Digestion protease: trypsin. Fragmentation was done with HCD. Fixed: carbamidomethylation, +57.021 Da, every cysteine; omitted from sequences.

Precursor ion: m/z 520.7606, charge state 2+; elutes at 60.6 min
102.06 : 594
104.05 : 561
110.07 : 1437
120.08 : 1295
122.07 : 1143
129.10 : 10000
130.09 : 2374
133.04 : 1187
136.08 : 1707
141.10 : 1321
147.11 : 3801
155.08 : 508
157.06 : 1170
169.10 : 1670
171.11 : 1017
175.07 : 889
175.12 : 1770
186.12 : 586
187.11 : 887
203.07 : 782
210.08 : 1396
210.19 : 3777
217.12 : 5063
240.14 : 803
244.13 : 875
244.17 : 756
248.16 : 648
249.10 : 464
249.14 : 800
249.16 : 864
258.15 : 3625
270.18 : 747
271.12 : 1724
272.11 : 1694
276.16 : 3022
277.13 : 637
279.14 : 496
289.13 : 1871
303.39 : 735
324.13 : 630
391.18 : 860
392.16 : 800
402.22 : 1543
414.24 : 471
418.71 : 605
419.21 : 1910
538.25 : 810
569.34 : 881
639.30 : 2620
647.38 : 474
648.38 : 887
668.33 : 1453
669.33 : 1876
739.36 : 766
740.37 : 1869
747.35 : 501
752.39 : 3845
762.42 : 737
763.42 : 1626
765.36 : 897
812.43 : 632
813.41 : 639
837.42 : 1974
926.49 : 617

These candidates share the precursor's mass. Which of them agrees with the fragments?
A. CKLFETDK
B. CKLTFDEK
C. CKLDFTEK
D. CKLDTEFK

Result: B, CKLTFDEK. Matched b and y ion counts: 5 for A, 9 for B, 7 for C and 5 for D.

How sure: 0.99
Annotated peaks:
y1+ 147.11
y2+ 276.16
y3+ 391.18
y4+ 538.25
y5+ 639.30
y6+ 752.39
b2+ 289.13
b3+ 402.22
b6+ 765.36
y1-H2O+ 129.10
y1-NH3+ 130.09
y2-H2O+ 258.15
b2-H2O+ 271.12
b2-NH3+ 272.11
b6-H2O+ 747.35
a1+ 133.04
Imm-E 102.06
Imm-F 120.08